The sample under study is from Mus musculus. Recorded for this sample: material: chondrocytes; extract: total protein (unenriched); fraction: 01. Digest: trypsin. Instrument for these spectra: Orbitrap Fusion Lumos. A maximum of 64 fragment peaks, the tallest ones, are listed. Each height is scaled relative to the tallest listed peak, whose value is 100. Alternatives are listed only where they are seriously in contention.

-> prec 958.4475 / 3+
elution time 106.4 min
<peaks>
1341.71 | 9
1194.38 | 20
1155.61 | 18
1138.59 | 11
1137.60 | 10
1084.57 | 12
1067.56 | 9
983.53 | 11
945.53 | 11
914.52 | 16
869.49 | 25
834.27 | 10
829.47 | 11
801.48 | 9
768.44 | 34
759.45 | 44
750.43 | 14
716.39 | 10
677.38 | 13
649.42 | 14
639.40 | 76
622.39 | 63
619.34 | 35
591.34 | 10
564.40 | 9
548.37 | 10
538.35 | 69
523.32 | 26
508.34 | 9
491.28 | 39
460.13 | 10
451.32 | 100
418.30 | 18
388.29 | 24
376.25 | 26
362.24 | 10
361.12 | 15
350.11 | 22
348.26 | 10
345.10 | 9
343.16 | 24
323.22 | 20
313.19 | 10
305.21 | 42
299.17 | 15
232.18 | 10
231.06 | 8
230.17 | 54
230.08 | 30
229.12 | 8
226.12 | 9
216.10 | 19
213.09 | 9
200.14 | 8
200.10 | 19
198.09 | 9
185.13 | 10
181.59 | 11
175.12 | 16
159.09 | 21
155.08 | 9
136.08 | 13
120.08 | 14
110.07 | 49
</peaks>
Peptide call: NDDDSSEAMNDILAQVATNTETSK(tmtpro)
Confidence in the match: 0.99
Calculated mass: 2872.3205 Da | Mass error: +0.1 ppm | From protein: AP-1 complex subunit gamma-1 (Ap1g1, P22892) | Position in protein: 259-282 | Observed mass: 2872.321 Da | Order taken from the database: N1-D2, S5-A8, M9-D11, I12-V16
Peak labels: 451.32 y1+, 538.35 y2+, 639.40 y3+, 768.44 y4+, 869.49 y5+, 983.53 y6+, 1084.57 y7+, 1155.61 y8+, 230.08 b2+, 345.10 b3+, 460.13 b4+, 834.27 b8+, 1194.38 b11+, 750.43 y4-H2O+, 1067.56 y7-NH3+, 1137.60 y8-H2O+, 1138.59 y8-NH3+, 619.34 y9-NH3++, 299.17 int. AQV, 313.19 int. LAQ, 343.16 int. NDI, 361.12 int. MND, 305.21 whole tag